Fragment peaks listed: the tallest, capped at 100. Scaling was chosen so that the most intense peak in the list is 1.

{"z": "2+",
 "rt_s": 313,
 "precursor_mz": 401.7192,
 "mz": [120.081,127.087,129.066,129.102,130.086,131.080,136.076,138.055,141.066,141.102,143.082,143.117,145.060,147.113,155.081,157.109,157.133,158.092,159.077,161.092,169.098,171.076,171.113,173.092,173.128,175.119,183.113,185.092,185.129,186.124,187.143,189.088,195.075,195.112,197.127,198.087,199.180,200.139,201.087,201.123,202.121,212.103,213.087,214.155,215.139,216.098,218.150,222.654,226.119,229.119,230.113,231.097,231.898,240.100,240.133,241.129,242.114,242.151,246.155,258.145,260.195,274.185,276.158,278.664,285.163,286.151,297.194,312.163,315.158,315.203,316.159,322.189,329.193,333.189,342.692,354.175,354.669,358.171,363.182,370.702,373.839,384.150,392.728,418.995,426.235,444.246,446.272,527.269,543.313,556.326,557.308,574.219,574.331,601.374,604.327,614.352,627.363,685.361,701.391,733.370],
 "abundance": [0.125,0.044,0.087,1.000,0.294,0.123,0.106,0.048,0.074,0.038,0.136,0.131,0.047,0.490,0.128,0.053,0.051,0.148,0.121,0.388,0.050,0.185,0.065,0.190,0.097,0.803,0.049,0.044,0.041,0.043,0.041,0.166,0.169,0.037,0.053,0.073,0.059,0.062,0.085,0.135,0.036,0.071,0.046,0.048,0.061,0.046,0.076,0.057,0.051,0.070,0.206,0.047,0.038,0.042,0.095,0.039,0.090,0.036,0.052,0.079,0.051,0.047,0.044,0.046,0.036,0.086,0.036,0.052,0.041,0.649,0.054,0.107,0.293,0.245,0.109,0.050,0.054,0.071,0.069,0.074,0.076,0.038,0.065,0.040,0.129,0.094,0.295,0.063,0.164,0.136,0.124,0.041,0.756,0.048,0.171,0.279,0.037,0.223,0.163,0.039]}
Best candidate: TSAVEPAK - near certain
Elemental formula: C34H59N9O13; Mass error: +0.8 ppm; Backbone bonds with an ion: 6 of 7; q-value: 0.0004; Precursor neutral mass: 801.424 Da; Order not fixed by the main ion series: T1-S2
Peak annotations: 129.102 y1-H2O | 130.086 y1-NH3 | 147.113 y1 | 161.092 a2 | 171.076 b2-H2O | 189.088 b2 | 200.139 y2-H2O | 201.123 y2-NH3 | 218.150 y2 | 240.133 SAV-H2O internal | 242.114 b3-H2O | 258.145 SAV internal | 297.194 y3-H2O | 315.203 y3 | 426.235 y4-H2O | 444.246 y4 | 543.313 y5 | 614.352 y6

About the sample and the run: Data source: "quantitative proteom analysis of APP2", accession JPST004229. Source species: Arabidopsis thaliana. Enzymatic digestion was performed using trypsin. Spectra were recorded on Orbitrap Exploris 480 using HCD fragmentation.